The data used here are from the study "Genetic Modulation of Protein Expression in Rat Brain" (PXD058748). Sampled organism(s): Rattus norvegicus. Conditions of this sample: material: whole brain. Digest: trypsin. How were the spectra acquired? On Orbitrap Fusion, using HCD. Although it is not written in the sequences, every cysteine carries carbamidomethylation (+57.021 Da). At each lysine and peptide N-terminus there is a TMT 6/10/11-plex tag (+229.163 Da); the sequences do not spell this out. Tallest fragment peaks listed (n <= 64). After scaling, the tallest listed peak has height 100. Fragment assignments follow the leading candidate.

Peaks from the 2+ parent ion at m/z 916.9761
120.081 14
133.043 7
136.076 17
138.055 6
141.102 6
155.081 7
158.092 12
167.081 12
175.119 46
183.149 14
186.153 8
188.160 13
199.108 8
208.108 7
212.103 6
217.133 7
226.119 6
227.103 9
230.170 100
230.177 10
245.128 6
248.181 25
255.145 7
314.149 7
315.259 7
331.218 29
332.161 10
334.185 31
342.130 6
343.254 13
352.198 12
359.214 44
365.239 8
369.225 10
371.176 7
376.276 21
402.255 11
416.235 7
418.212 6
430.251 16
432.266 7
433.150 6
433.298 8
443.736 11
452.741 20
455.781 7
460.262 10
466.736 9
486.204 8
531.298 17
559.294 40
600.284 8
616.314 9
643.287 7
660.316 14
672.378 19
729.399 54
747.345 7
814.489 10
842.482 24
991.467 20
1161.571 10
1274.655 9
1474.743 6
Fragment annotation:
- 175.119: y1+ +R
- 660.316: y5+
- 747.345: y6+ +S
- 991.467: y8+ +PF
- 1161.571: y10+ +GL
- 1274.655: y11+ +L
- 1474.743: y13+ +AE
- 359.214: b1+ +E
- 430.251: b2+ +A
- 559.294: b3+ +E
- 672.378: b4+ +L
- 729.399: b5+ +G
- 842.482: b6+ +L
- 158.092: y1-NH3+
- 433.150: y3-NH3+
- 643.287: y5-NH3+
- 331.218: a1+
- 402.255: a2+
- 531.298: a3+
- 814.489: a6+
- 217.133: internal PF-CO
- 245.128: internal PF
- 314.149: internal PFS-H2O
- 332.161: internal PFS
- 371.176: internal PLC
- 486.204: internal PLCD
- 120.081: imm F
- 133.043: imm C(cam)
- 230.170: intact tag
Peptide candidates:
- EAELGLPFSPLCDR (confidence 99%)
Chemical formula: C78[13C]4H130N19[15N]O25S
Theoretical neutral mass: 1831.9341 Da
Error: +1.9 ppm
Bonds covered: 9 of 13
Precursor neutral mass: 1831.938 Da